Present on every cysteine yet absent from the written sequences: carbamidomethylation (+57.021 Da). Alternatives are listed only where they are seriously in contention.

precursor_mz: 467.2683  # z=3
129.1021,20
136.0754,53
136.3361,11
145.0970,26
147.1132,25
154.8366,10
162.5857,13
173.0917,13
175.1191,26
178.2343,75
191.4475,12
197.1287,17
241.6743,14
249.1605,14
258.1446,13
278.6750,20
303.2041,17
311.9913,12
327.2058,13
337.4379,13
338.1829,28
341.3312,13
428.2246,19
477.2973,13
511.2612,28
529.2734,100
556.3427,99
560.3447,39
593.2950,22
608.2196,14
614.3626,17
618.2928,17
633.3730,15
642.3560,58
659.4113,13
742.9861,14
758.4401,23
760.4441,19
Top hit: REAATLTTPAIQK [0.90]
Mods: none; Molecular formula: C60H106N18O20; Calculated monoisotopic mass: 1398.7831 Da; From protein: Sortilin-related receptor (LOC113495973, A0A7E5VR08); Residues: 238-250; Measured neutral mass: 1398.783 Da; Residues the ladder does not order: R1-A4, P9-Q12
Peaks accounted for: y1 (147.1132), y5 (556.3427), y5²⁺ (278.6750), y7 (758.4401), b4 (428.2246), b5 (529.2734), b6 (642.3560), y1-H2O (129.1021), y2-NH3 (258.1446), b5-H2O (511.2612), a6 (614.3626)

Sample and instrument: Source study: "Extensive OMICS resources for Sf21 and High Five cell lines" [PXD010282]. The study covers Spodoptera frugiperda and Trichoplusia ni. Sample conditions: strain: High Five; material: cells; extract: tryptic peptides, high pH reversed-phase prefractionated; method: MaxQuant Andromeda peak list, HCD FTMS. Proteins were subjected to digestion with trypsin. Multiply charged fragments may be listed at their singly charged m/z, since the data were charge-deconvoluted.